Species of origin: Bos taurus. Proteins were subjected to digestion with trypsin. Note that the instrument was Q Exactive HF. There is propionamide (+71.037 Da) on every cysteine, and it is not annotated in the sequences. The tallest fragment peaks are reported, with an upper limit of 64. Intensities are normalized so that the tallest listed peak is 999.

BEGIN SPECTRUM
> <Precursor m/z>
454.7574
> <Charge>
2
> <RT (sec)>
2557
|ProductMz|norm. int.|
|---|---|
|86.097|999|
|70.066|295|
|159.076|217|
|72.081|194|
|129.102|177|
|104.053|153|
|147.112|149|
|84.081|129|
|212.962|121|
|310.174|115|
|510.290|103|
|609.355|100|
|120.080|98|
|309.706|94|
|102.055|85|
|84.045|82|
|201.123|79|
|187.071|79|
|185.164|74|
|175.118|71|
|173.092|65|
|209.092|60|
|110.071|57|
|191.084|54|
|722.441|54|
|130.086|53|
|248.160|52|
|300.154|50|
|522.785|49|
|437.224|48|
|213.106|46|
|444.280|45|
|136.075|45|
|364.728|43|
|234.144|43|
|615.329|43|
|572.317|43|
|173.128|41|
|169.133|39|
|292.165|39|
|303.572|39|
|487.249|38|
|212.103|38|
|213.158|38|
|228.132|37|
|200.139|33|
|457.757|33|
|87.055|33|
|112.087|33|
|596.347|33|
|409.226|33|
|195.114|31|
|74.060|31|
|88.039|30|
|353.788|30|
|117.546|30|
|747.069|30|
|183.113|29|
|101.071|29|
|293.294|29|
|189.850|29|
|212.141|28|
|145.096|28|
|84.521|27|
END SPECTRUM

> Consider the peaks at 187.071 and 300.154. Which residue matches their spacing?
The match is leucine or isoleucine (L/I): gap 113.083, residue mass 113.084.

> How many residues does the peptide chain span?
It has 8 residues.

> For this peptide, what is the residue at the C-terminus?
It is lysine (K).

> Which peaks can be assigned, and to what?
147.112 y1 +K
310.174 y2 +Y
510.290 y4 +TV
609.355 y5 +V
722.441 y6 +L
187.071 b2 +DA
300.154 b3 +L
129.102 y1-18
130.086 y1-17
292.165 y2-18
88.039 a1
159.076 a2
173.128 VT-28 internal
183.113 VT-18 internal
185.164 LV-28 internal
201.123 VT internal
213.158 LV internal
72.081 imm. V
74.060 imm. T
84.081 imm. K-17
86.097 imm. L/I
136.075 imm. Y

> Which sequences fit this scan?
DALVTVYK (confidence 0.98)

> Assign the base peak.
m/z 86.097: imm. L/I, the immonium ion of leucine or isoleucine.